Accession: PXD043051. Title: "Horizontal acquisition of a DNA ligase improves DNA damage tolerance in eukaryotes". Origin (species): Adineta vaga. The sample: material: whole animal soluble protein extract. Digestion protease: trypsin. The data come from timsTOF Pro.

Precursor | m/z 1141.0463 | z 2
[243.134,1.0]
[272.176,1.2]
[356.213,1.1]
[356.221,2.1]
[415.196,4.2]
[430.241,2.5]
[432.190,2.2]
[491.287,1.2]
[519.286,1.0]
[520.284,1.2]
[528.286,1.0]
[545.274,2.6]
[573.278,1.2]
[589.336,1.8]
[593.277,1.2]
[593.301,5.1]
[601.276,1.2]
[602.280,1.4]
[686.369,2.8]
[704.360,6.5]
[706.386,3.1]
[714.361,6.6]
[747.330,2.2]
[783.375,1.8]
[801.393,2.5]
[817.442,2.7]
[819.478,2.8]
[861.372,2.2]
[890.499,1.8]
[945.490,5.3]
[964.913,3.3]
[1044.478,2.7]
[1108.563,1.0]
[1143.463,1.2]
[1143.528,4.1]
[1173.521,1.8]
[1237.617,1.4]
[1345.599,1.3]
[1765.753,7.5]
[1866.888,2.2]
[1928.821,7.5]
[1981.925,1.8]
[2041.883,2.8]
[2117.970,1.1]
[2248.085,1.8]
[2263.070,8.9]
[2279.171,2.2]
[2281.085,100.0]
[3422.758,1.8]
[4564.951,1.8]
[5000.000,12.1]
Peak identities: 589.336 [y5] | 704.360 [y6] | 817.442 [y7] | 1108.563 [y9] | 1237.617 [y10] | 1866.888 [y15] | 1981.925 [y16] | 415.196 [b3] | 601.276 [b4] | 714.361 [b5] | 801.393 [b6] | 1044.478 [b8] | 1173.521 [b9] | 272.176 [a2] | 573.278 [a4] | 686.369 [a5] | 2281.085 [prec]
Top hit: WIDWLSNEEYQIDNNTLK (0.50); alternatively WIDWLSNEEYQIDNNTIK (0.50)
The sequence fits with Ile and with Leu.
Measured neutral mass: 2280.078 Da